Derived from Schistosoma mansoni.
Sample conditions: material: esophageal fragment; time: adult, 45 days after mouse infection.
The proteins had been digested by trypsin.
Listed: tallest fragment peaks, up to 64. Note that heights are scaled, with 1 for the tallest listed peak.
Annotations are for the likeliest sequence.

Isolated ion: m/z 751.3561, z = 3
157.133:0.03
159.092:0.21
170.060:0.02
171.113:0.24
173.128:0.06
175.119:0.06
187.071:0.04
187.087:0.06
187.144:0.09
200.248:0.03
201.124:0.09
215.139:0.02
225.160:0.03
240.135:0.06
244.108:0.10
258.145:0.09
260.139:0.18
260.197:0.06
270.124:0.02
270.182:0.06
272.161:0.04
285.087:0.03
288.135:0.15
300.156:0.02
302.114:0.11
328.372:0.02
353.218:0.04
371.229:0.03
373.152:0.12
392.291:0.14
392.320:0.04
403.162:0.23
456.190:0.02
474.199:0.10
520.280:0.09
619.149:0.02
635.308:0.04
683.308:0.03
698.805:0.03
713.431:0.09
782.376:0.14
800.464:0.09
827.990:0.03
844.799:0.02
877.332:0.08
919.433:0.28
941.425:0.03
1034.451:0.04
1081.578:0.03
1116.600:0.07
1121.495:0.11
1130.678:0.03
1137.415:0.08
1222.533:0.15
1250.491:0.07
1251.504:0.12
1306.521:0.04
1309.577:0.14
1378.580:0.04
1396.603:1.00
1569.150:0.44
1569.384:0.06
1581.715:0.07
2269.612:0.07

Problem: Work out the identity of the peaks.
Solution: 260.197 y2 +LK | 520.280 y4 +EM | 635.308 y5 +D | 782.376 y6 +F | 919.433 y7 +H | 1034.451 y8 +D | 1121.495 y9 +S | 1222.533 y10 +T | 1309.577 y11 +S | 1396.603 y12 +S | 698.805 y12^2 | 941.425 y16^2 | 171.113 b2 +IG | 270.182 b3 +V | 371.229 b4 +T | 353.218 b4-18 | 173.128 VT-28 internal | 187.071 DA internal | 201.124 VT internal | 240.135 GVT-18 internal | 258.145 GVT internal | 260.139 TW-28 internal | 270.124 TW-18 internal | 288.135 TW internal | 300.156 DAI internal | 302.114 WD internal | 373.152 WDA internal | 403.162 TWD internal | 474.199 TWDA internal | 159.092 imm. W

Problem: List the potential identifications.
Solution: IGVTWDAISSTSDHFDEMLK
How sure: 99%
Other possibilities: n/a
Probably mixed in: TLGSSMLFNSVTSQSPLLTNR (3+, m/z 751.72): 175.119 y1 | 215.139 b2 | 272.161 b3 | 713.431 y6 | 800.464 y7 | 1116.600 y10